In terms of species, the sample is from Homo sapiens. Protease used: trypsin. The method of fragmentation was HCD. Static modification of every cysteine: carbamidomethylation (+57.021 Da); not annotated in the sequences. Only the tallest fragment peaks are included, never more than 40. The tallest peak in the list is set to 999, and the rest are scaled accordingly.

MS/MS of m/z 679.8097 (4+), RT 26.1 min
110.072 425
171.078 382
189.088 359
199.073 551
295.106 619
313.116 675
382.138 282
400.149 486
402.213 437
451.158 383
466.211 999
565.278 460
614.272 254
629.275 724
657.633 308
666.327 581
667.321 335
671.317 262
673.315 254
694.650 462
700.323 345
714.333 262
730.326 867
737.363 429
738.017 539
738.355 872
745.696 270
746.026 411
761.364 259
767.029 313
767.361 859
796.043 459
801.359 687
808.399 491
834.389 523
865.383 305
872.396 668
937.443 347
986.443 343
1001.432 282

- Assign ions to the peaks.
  {"466.211": "y4", "629.275": "y5 +Y", "730.326": "y6 +T", "801.359": "y7 +A", "872.396": "y8 +A", "1001.432": "y9 +E", "865.383": "y15^2", "657.633": "y17^3 +LQ", "700.323": "y18^3 +Q", "738.017": "y19^3 +L", "767.029": "y20^3 +S", "796.043": "y21^3 +S", "402.213": "y4-64", "565.278": "y5-64", "666.327": "y6-64", "737.363": "y7-64", "808.399": "y8-64", "937.443": "y9-64", "199.073": "b2-18", "313.116": "b3-18", "400.149": "b4-18", "189.088": "a2", "110.072": "H immonium", "738.355": "y19^3+i"}

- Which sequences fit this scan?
  ESNSSLQLQHHDTTHEAATYGSM[+15.9949]R (0.99)

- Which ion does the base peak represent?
  At m/z 466.211 the ion is y4, which denotes the last 4 residues (GSMR), charge 1+.

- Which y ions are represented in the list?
  y4, y5, y6, y7, y8, y9, y15, y17, y18, y19, y20 and y21.